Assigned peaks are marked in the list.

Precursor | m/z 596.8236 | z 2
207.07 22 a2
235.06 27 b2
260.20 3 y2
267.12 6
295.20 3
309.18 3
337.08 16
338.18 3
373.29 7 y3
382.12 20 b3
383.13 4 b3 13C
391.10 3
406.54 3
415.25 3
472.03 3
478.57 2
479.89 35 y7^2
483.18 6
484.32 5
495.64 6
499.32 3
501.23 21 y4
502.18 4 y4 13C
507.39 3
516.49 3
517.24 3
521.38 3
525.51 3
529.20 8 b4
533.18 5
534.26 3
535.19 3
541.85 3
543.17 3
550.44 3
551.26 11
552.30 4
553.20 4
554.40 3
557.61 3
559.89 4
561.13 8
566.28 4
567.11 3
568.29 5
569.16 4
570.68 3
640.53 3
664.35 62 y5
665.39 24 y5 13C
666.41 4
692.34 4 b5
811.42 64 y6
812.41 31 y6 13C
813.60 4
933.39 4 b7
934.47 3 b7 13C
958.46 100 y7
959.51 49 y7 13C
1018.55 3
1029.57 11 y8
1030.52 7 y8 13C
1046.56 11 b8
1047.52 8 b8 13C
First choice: YAFFYQLLK, very high
Modifications: none
Calculated monoisotopic mass: 1191.6328 Da
Share of listed intensity explained: 76%
Cleavages seen: 8 of 8
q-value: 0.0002
Measured neutral mass: 1191.633 Da
Order not fixed by the main ion series: none

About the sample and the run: Sample species: Trypanosoma cruzi Dm28c. Enzyme: trypsin. MS/MS acquired on LTQ Orbitrap XL ETD. Expect fragment mass errors of up to 0.5 m/z.